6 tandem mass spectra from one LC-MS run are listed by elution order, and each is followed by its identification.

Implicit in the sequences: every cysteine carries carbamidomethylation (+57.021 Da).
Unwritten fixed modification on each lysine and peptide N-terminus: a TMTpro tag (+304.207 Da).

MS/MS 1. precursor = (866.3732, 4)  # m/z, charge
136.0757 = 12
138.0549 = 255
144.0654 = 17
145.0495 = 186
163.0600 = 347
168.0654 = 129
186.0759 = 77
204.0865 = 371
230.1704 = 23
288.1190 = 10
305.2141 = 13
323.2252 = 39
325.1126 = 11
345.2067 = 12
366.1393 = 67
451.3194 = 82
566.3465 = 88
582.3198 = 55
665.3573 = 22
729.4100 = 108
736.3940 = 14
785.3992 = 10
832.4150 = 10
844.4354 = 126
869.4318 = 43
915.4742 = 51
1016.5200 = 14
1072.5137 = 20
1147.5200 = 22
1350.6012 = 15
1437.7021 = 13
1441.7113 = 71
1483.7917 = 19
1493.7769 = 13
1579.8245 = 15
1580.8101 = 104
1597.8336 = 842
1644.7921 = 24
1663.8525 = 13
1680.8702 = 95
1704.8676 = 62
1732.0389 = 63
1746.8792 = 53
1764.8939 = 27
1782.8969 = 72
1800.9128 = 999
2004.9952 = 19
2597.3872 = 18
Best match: N[+1864.6342]YTADYDK
Certainty: high, 90%
Also possible: none
Fragment matches:
136.0757 = 12 imm Y
138.0549 = 255 HexNAc fragment oxonium
144.0654 = 17 HexNAc fragment oxonium
145.0495 = 186 unknown
163.0600 = 347 unknown
168.0654 = 129 HexNAc-2H2O oxonium
186.0759 = 77 HexNAc-H2O oxonium
204.0865 = 371 HexNAc oxonium
230.1704 = 23 unknown
288.1190 = 10 TAD internal
305.2141 = 13 cleaved tag
323.2252 = 39 unknown
325.1126 = 11 unknown
345.2067 = 12 unknown
366.1393 = 67 HexHexNAc oxonium
451.3194 = 82 y1
566.3465 = 88 y2
582.3198 = 55 b2
665.3573 = 22 b3-H2O
729.4100 = 108 y3
736.3940 = 14 b4-H2O
785.3992 = 10 unknown
832.4150 = 10 unknown
844.4354 = 126 y4
869.4318 = 43 b5
915.4742 = 51 y5
1016.5200 = 14 y6
1072.5137 = 20 unknown
1147.5200 = 22 b7
1350.6012 = 15 unknown
1437.7021 = 13 unknown
1441.7113 = 71 unknown
1483.7917 = 19 unknown
1493.7769 = 13 unknown
1579.8245 = 15 unknown
1580.8101 = 104 unknown
1597.8336 = 842 Y0
1644.7921 = 24 unknown
1663.8525 = 13 unknown
1680.8702 = 95 unknown
1704.8676 = 62 unknown
1732.0389 = 63 unknown
1746.8792 = 53 unknown
1764.8939 = 27 unknown
1782.8969 = 72 unknown
1800.9128 = 999 Y1
2004.9952 = 19 unknown
2597.3872 = 18 unknown

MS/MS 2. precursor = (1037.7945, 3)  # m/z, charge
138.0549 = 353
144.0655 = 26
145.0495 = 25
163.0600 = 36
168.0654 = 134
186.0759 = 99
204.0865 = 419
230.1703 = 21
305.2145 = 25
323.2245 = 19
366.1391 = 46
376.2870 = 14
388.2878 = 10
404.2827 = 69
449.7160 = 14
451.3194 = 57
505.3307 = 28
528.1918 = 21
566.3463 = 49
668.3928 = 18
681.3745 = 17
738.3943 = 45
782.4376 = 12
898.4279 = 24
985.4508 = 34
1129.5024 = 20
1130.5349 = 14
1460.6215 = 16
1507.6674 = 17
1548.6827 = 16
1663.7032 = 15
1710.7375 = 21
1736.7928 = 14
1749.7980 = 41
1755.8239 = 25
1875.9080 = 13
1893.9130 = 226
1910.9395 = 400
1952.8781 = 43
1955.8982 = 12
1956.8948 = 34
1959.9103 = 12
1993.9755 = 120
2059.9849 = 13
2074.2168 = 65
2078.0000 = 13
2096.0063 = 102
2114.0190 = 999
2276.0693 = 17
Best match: VTYN[+1200.4280]GSSCGDDK
Certainty: high, 90%
Also possible: none
Fragment matches:
138.0549 = 353 HexNAc fragment oxonium
144.0655 = 26 HexNAc fragment oxonium
145.0495 = 25 unknown
163.0600 = 36 unknown
168.0654 = 134 HexNAc-2H2O oxonium
186.0759 = 99 HexNAc-H2O oxonium
204.0865 = 419 HexNAc oxonium
230.1703 = 21 unknown
305.2145 = 25 cleaved tag
323.2245 = 19 unknown
366.1391 = 46 HexHexNAc oxonium
376.2870 = 14 a1
388.2878 = 10 unknown
404.2827 = 69 b1
449.7160 = 14 y5^2
451.3194 = 57 y1
505.3307 = 28 b2
528.1918 = 21 Hex2HexNAc oxonium
566.3463 = 49 y2
668.3928 = 18 b3
681.3745 = 17 y3
738.3943 = 45 y4
782.4376 = 12 b4
898.4279 = 24 y5
985.4508 = 34 y6
1129.5024 = 20 y8
1130.5349 = 14 Y1+Fuc^2
1460.6215 = 16 b11
1507.6674 = 17 y11
1548.6827 = 16 unknown
1663.7032 = 15 unknown
1710.7375 = 21 unknown
1736.7928 = 14 unknown
1749.7980 = 41 unknown
1755.8239 = 25 unknown
1875.9080 = 13 unknown
1893.9130 = 226 unknown
1910.9395 = 400 Y0
1952.8781 = 43 unknown
1955.8982 = 12 unknown
1956.8948 = 34 unknown
1959.9103 = 12 unknown
1993.9755 = 120 unknown
2059.9849 = 13 unknown
2074.2168 = 65 unknown
2078.0000 = 13 unknown
2096.0063 = 102 unknown
2114.0190 = 999 Y1
2276.0693 = 17 unknown

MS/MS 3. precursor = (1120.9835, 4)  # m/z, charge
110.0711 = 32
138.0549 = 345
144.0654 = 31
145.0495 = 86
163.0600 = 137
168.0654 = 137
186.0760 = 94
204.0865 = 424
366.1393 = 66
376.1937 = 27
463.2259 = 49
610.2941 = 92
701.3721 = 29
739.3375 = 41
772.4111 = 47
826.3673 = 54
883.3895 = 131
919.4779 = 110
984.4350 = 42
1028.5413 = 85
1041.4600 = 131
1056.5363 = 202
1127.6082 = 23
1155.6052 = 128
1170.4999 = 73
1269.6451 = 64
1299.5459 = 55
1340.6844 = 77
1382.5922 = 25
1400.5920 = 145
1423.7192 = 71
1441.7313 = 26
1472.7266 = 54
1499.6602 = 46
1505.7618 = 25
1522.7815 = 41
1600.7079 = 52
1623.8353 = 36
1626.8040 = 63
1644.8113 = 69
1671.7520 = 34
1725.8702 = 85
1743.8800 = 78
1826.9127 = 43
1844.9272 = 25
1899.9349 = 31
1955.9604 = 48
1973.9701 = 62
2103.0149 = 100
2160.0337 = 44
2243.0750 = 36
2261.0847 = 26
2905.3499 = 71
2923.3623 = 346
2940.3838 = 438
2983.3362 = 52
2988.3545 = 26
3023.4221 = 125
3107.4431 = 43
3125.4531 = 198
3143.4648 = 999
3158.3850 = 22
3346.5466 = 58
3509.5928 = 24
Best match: MHQAFHVN[+1540.5285]ATVTEEGTGSEFSGSGR
Certainty: high, 90%
Also possible: none
Fragment matches:
110.0711 = 32 imm H
138.0549 = 345 HexNAc fragment oxonium
144.0654 = 31 HexNAc fragment oxonium
145.0495 = 86 unknown
163.0600 = 137 unknown
168.0654 = 137 HexNAc-2H2O oxonium
186.0760 = 94 HexNAc-H2O oxonium
204.0865 = 424 HexNAc oxonium
366.1393 = 66 HexHexNAc oxonium
376.1937 = 27 y4
463.2259 = 49 y5
610.2941 = 92 y6
701.3721 = 29 b3
739.3375 = 41 y7
772.4111 = 47 b4
826.3673 = 54 y8
883.3895 = 131 y9
919.4779 = 110 b5
984.4350 = 42 y10
1028.5413 = 85 a6
1041.4600 = 131 y11
1056.5363 = 202 b6
1127.6082 = 23 a7
1155.6052 = 128 b7
1170.4999 = 73 y12
1269.6451 = 64 b8
1299.5459 = 55 y13
1340.6844 = 77 b9
1382.5922 = 25 y14-H2O
1400.5920 = 145 y14
1423.7192 = 71 b10-H2O
1441.7313 = 26 b10
1472.7266 = 54 unknown
1499.6602 = 46 y15
1505.7618 = 25 unknown
1522.7815 = 41 b11-H2O
1600.7079 = 52 y16
1623.8353 = 36 b12-H2O
1626.8040 = 63 unknown
1644.8113 = 69 unknown
1671.7520 = 34 y17
1725.8702 = 85 unknown
1743.8800 = 78 unknown
1826.9127 = 43 unknown
1844.9272 = 25 unknown
1899.9349 = 31 b14
1955.9604 = 48 unknown
1973.9701 = 62 unknown
2103.0149 = 100 unknown
2160.0337 = 44 unknown
2243.0750 = 36 unknown
2261.0847 = 26 unknown
2905.3499 = 71 unknown
2923.3623 = 346 unknown
2940.3838 = 438 Y0
2983.3362 = 52 unknown
2988.3545 = 26 unknown
3023.4221 = 125 unknown
3107.4431 = 43 unknown
3125.4531 = 198 unknown
3143.4648 = 999 Y1
3158.3850 = 22 unknown
3346.5466 = 58 Y2
3509.5928 = 24 unknown

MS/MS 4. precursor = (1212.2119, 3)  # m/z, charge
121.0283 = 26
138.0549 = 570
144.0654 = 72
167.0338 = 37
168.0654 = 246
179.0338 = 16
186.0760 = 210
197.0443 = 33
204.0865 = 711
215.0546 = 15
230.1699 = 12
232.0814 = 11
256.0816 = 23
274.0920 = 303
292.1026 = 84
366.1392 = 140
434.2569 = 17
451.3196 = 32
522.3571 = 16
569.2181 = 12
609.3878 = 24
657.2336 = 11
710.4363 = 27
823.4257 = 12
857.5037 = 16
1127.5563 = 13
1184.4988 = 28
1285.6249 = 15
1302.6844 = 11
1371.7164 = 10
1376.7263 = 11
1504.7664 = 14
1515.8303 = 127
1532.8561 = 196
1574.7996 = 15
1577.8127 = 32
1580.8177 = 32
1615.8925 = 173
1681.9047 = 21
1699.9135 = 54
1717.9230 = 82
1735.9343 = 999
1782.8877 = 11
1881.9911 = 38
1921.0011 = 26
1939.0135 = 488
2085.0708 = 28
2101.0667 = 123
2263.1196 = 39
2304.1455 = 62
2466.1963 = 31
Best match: EQN[+2100.7615]FTSAK isolated at M+1
Certainty: high, 90%
Also possible: none
Fragment matches:
121.0283 = 26 unknown
138.0549 = 570 HexNAc fragment oxonium
144.0654 = 72 HexNAc fragment oxonium
167.0338 = 37 unknown
168.0654 = 246 HexNAc-2H2O oxonium
179.0338 = 16 unknown
186.0760 = 210 HexNAc-H2O oxonium
197.0443 = 33 unknown
204.0865 = 711 HexNAc oxonium
215.0546 = 15 unknown
230.1699 = 12 unknown
232.0814 = 11 unknown
256.0816 = 23 unknown
274.0920 = 303 NeuAc-H2O oxonium
292.1026 = 84 NeuAc oxonium
366.1392 = 140 HexHexNAc oxonium
434.2569 = 17 b1
451.3196 = 32 y1
522.3571 = 16 y2
569.2181 = 12 unknown
609.3878 = 24 y3
657.2336 = 11 HexHexNAcNeuAc oxonium
710.4363 = 27 y4
823.4257 = 12 b4
857.5037 = 16 y5
1127.5563 = 13 unknown
1184.4988 = 28 unknown
1285.6249 = 15 unknown
1302.6844 = 11 unknown
1371.7164 = 10 unknown
1376.7263 = 11 unknown
1504.7664 = 14 unknown
1515.8303 = 127 unknown
1532.8561 = 196 Y0
1574.7996 = 15 unknown
1577.8127 = 32 unknown
1580.8177 = 32 unknown
1615.8925 = 173 unknown
1681.9047 = 21 unknown
1699.9135 = 54 unknown
1717.9230 = 82 unknown
1735.9343 = 999 Y1
1782.8877 = 11 unknown
1881.9911 = 38 Y1+Fuc
1921.0011 = 26 unknown
1939.0135 = 488 Y2
2085.0708 = 28 Y2+Fuc
2101.0667 = 123 Y3
2263.1196 = 39 Y4
2304.1455 = 62 unknown
2466.1963 = 31 unknown

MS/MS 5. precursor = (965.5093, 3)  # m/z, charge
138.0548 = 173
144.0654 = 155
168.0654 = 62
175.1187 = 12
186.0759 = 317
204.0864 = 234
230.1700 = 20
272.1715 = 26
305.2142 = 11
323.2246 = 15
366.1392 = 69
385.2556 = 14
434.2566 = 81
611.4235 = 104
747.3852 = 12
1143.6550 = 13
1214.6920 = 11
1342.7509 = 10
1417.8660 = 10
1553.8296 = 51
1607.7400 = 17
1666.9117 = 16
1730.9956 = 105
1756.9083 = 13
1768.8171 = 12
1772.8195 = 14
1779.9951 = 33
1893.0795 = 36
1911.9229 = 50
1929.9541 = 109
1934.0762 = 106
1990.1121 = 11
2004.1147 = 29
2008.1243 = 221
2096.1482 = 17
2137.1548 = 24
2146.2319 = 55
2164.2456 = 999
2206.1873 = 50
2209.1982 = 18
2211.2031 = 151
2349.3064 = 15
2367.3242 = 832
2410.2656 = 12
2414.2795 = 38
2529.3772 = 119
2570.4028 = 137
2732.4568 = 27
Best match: EPSEKTTGDIILPR + O-linked sugar of composition HexNAc2Hex2 (+730.264 Da) (site open)
Certainty: high, 90%
Also possible: none
Fragment matches:
138.0548 = 173 HexNAc fragment oxonium
144.0654 = 155 HexNAc fragment oxonium
168.0654 = 62 HexNAc-2H2O oxonium
175.1187 = 12 y1
186.0759 = 317 HexNAc-H2O oxonium
204.0864 = 234 HexNAc oxonium
230.1700 = 20 unknown
272.1715 = 26 y2
305.2142 = 11 cleaved tag
323.2246 = 15 unknown
366.1392 = 69 HexHexNAc oxonium
385.2556 = 14 y3
434.2566 = 81 b1
611.4235 = 104 y5
747.3852 = 12 b4
1143.6550 = 13 unknown
1214.6920 = 11 unknown
1342.7509 = 10 unknown
1417.8660 = 10 y10
1553.8296 = 51 b9
1607.7400 = 17 unknown
1666.9117 = 16 b10
1730.9956 = 105 y13
1756.9083 = 13 unknown
1768.8171 = 12 unknown
1772.8195 = 14 unknown
1779.9951 = 33 b11
1893.0795 = 36 b12
1911.9229 = 50 unknown
1929.9541 = 109 unknown
1934.0762 = 106 unknown
1990.1121 = 11 unknown
2004.1147 = 29 unknown
2008.1243 = 221 unknown
2096.1482 = 17 unknown
2137.1548 = 24 unknown
2146.2319 = 55 unknown
2164.2456 = 999 Y0
2206.1873 = 50 unknown
2209.1982 = 18 unknown
2211.2031 = 151 unknown
2349.3064 = 15 unknown
2367.3242 = 832 Y1
2410.2656 = 12 unknown
2414.2795 = 38 unknown
2529.3772 = 119 unknown
2570.4028 = 137 unknown
2732.4568 = 27 unknown

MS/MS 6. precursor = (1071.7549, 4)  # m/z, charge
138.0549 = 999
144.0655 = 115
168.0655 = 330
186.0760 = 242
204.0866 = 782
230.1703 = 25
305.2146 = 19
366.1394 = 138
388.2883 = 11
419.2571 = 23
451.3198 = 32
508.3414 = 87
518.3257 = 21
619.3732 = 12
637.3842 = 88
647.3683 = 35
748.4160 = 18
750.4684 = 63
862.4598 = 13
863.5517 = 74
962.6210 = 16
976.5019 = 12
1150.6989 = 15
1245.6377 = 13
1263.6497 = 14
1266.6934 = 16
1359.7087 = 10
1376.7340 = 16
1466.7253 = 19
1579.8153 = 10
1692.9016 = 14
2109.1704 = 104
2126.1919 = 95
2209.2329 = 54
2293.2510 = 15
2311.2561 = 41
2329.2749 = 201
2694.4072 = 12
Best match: NVETNNSTVLIEGK carrying about 2158 Da of N-glycan of unsettled composition
Certainty: high, 90%
Also possible: none
Fragment matches:
138.0549 = 999 HexNAc fragment oxonium
144.0655 = 115 HexNAc fragment oxonium
168.0655 = 330 HexNAc-2H2O oxonium
186.0760 = 242 HexNAc-H2O oxonium
204.0866 = 782 HexNAc oxonium
230.1703 = 25 unknown
305.2146 = 19 cleaved tag
366.1394 = 138 HexHexNAc oxonium
388.2883 = 11 unknown
419.2571 = 23 b1
451.3198 = 32 y1
508.3414 = 87 y2
518.3257 = 21 b2
619.3732 = 12 a3
637.3842 = 88 y3
647.3683 = 35 b3
748.4160 = 18 b4
750.4684 = 63 y4
862.4598 = 13 b5
863.5517 = 74 y5
962.6210 = 16 y6
976.5019 = 12 b6
1150.6989 = 15 y8
1245.6377 = 13 b9-H2O
1263.6497 = 14 b9
1266.6934 = 16 unknown
1359.7087 = 10 b10-NH3
1376.7340 = 16 b10
1466.7253 = 19 unknown
1579.8153 = 10 unknown
1692.9016 = 14 unknown
2109.1704 = 104 unknown
2126.1919 = 95 Y0
2209.2329 = 54 unknown
2293.2510 = 15 unknown
2311.2561 = 41 unknown
2329.2749 = 201 Y1
2694.4072 = 12 Y3

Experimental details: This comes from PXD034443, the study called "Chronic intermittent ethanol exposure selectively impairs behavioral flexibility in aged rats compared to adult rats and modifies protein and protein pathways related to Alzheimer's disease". Species: Rattus norvegicus. Proteolysis was carried out with trypsin. MS used: Q Exactive HF.